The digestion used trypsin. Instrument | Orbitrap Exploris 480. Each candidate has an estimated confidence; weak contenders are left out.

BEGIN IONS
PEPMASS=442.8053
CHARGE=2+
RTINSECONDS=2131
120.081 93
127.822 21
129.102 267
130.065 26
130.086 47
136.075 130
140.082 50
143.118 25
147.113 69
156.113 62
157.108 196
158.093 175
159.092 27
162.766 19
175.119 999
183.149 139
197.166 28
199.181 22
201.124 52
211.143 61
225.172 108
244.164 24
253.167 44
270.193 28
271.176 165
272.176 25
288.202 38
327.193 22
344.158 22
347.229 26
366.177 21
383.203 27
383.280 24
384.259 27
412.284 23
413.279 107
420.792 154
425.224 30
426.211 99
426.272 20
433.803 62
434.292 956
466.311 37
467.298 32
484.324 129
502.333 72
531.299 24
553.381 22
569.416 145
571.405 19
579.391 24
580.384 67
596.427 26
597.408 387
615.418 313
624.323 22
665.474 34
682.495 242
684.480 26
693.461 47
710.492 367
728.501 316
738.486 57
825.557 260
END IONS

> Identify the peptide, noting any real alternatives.
- RILTILR (99%)

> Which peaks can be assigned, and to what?
157.11: y1-H2O
158.09: y1-NH3
175.12: y1
253.17: b2-NH3
270.19: b2
271.18: y2-NH3
288.20: y2
383.28: b3
384.26: y3-NH3
433.80: parent-H2O++
434.29: parent-NH3++
466.31: b4-H2O
467.30: b4-NH3
484.32: b4
502.33: y4
569.42: a5
579.39: b5-H2O
580.38: b5-NH3
597.41: b5
615.42: y5
682.50: a6
693.46: b6-NH3
710.49: b6
728.50: y6

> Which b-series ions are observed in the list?
b2, b3, b4, b5 and b6.

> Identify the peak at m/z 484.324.
m/z 484.324 is b4: the first 4 residues (RILT), charge 1+.

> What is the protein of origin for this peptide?
SMB domain-containing protein (A0A8C4NZ37), residues 364 to 370; it is shared, with other genes numbering 7.

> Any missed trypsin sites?
1, after R1.